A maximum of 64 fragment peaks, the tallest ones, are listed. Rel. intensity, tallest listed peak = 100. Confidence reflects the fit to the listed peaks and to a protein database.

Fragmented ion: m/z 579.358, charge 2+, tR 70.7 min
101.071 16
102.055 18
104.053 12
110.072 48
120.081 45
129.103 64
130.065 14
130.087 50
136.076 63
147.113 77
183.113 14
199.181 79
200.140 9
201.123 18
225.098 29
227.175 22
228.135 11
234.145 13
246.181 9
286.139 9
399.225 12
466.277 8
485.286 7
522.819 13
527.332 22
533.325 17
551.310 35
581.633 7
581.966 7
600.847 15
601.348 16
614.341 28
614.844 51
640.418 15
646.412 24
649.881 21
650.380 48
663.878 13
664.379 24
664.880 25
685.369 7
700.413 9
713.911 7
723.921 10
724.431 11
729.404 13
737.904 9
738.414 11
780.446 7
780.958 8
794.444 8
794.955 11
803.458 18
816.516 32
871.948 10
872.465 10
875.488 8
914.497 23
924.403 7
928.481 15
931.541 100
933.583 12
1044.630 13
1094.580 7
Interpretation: IIDGLLVMRK, 99%
Mods: none
Calculated monoisotopic mass: 1156.7002 Da
Bonds covered: 7 of 9
Residues the ladder does not order: V7-R9
What each peak is: 931.541 is y8 | 199.181 is a2 | 147.113 is y1 | 129.103 is y1-H2O | 130.087 is y1-NH3 | 816.516 is y7 | 646.412 is y5 | 227.175 is b2 | 533.325 is y4 | 522.819 is y9(2+) | 1044.630 is y9 | 399.225 is b4 | 104.053 is immonium M | 286.139 is int(IDG) | 466.277 is y8(2+)

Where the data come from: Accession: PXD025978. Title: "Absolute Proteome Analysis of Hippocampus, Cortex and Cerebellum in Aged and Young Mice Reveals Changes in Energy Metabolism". In terms of species, the sample is from Mus musculus. Sample details: strain: C57BL/10J; extract: SDS lysate, MED FASP LysC and trypsin digest. The enzyme used for digestion was trypsin. Mass spectrometer: Q Exactive HF. Fragmentation method: HCD.